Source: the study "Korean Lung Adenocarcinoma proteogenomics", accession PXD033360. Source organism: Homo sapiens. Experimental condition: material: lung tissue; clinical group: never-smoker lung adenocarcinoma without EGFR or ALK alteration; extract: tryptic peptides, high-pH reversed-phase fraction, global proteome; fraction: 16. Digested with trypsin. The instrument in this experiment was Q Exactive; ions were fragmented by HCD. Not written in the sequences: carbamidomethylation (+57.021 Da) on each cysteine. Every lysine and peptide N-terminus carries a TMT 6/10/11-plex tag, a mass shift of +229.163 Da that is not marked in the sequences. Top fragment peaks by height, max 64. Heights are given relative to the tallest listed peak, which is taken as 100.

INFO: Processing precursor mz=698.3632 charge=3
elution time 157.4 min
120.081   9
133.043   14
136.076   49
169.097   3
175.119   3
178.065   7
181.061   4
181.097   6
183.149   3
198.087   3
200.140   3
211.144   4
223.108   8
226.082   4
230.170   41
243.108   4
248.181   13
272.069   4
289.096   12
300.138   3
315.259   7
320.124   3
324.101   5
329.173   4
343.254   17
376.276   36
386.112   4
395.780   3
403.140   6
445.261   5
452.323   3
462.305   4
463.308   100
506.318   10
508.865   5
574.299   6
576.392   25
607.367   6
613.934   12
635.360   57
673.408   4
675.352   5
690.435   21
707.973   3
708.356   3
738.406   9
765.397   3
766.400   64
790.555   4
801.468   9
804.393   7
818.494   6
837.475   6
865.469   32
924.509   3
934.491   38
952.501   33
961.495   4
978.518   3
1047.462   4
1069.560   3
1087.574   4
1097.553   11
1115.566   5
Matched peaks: 376.276 -> y1 +K; 463.308 -> y2 +S; 576.392 -> y3 +I; 690.435 -> y4 +N; 818.494 -> y5 +Q; 978.518 -> y6 +C; 343.254 -> b1 +L; 506.318 -> b2 +Y; 635.360 -> b3 +E; 766.400 -> b4 +M; 865.469 -> b5 +V; 952.501 -> b6 +S; 1115.566 -> b7 +Y; 673.408 -> y4-NH3; 801.468 -> y5-NH3; 961.495 -> y6-NH3; 934.491 -> b6-H2O; 1097.553 -> b7-H2O; 315.259 -> a1; 607.367 -> a3; 738.406 -> a4; 837.475 -> a5; 924.509 -> a6; 1087.574 -> a7; 243.108 -> QN internal; 289.096 -> CQ internal; 324.101 -> YC internal; 403.140 -> CQN internal; 133.043 -> imm C(cam); 136.076 -> imm Y; 230.170 -> intact tag
Ranked matches:
1) LYEMVSYCQNISK (99%)
Elemental formula: C87[13C]8H151N19[15N]2O27S2
Monoisotopic mass: 2092.0739 Da
Precursor error: -2.9 ppm
Backbone bonds with an ion: 12 of 12
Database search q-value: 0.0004
Source protein: ATP-dependent DNA helicase Q1 (RECQL, P46063)
Species: Homo sapiens
Observed mass: 2092.068 Da